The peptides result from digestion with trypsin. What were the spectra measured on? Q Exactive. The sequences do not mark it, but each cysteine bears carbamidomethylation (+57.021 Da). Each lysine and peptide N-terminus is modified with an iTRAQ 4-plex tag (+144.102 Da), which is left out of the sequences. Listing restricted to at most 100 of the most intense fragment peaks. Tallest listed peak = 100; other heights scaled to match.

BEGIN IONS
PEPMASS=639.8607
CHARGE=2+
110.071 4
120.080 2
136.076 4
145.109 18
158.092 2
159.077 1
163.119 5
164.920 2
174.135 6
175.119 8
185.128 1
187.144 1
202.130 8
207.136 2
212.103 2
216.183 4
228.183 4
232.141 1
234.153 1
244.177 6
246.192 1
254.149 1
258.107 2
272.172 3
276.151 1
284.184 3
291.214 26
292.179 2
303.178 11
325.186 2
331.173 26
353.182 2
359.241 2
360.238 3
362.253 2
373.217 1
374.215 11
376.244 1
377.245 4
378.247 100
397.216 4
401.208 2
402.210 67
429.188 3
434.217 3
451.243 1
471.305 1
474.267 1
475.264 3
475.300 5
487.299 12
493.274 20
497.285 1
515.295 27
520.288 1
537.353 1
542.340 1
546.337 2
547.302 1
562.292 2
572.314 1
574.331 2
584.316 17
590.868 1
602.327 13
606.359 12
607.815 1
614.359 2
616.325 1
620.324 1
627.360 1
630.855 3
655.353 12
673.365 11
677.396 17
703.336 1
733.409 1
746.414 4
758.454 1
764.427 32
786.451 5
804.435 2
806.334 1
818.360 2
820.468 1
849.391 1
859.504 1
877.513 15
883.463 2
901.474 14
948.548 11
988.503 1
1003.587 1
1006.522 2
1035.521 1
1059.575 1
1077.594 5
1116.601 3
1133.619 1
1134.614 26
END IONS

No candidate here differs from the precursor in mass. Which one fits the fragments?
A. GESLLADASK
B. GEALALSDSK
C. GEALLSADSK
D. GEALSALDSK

It is D, GEALSALDSK. Matched b and y ions: 8 for A, 14 for B, 14 for C and 18 for D.

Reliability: 0.99
Identified fragments: tag ion (145.109), int. SA (159.077), a(1) (174.135), int. AL (185.128), b(1) (202.130), y(1) (291.214), a(2) (303.178), b(2) (331.173), y(2)-H2O (360.238), a(3) (374.215), y(2) (378.247), b(3) (402.210), y(3)-H2O (475.264), a(4) (487.299), y(3) (493.274), b(4)-H2O (497.285), b(4) (515.295), a(5) (574.331), b(5)-H2O (584.316), b(5) (602.327), y(4) (606.359), precursor-H2O++ (630.855), b(6)-H2O (655.353), b(6) (673.365), y(5) (677.396), y(6)-H2O (746.414), a(7) (758.454), y(6) (764.427), b(7) (786.451), y(7)-H2O (859.504), y(7) (877.513), b(8)-H2O (883.463), b(8) (901.474), y(8) (948.548), b(9) (988.503), y(9)-H2O (1059.575), y(9) (1077.594)